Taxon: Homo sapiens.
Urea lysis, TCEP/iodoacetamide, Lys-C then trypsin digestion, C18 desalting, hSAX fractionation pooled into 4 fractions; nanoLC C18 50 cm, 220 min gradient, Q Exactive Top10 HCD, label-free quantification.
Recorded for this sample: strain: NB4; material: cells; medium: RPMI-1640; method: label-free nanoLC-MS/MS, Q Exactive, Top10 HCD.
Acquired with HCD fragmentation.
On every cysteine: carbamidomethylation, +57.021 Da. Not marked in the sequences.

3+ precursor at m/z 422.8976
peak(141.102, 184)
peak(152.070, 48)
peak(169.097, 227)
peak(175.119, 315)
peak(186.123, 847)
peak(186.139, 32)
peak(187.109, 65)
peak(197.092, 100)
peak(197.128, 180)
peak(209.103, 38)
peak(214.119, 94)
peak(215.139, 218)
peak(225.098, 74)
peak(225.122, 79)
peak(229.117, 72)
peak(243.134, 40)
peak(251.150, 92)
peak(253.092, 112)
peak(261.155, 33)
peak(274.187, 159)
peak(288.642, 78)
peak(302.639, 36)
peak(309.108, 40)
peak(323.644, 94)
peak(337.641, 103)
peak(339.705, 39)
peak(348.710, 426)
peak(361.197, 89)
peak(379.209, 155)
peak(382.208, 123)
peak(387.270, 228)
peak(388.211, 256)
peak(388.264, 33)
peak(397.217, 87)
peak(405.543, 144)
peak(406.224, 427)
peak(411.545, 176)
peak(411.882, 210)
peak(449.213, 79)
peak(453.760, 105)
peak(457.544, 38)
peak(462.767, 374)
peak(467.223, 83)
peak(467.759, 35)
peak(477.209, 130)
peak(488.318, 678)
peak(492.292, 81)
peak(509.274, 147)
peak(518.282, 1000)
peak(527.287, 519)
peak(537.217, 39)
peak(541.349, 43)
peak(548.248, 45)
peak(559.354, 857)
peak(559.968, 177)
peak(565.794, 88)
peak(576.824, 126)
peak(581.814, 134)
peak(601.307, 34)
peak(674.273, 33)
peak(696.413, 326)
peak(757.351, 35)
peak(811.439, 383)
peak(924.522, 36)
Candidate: NVELDHATLVR
Est. probability: 0.99
Also possible: none close
Formula: C54H91N17O18
Explained intensity: 70%
Cleavages seen: 10 of 10
Source protein: Transducin beta-like protein 2 (TBL2, Q9Y4P3)
Protein positions: 133-143
Measured neutral mass: 1265.671 Da
Stretches of unproven order: none
Fragment assignments: 518.282 y9-H2O²⁺ | 559.354 y5 | 186.123 a2 | 488.318 y4 | 527.287 y9²⁺ | 406.224 y7²⁺ | 348.710 y6²⁺ | 811.439 y7 | 462.767 y8²⁺ | 696.413 y6 | 175.119 y1 | 387.270 y3 | 215.139 int TL | 197.128 int TL-H2O | 274.187 y2 | 576.824 y10²⁺ | 253.092 int DH | 453.760 y8-H2O²⁺ | 197.092 b2-NH3 | 214.119 b2 | 397.217 y7-H2O²⁺ | 225.122 int EL-H2O | 225.098 int DH-CO | 229.117 int VE | 541.349 y5-H2O | 243.134 int EL | 339.705 y6-H2O²⁺ | 209.103 int HA | 924.522 y8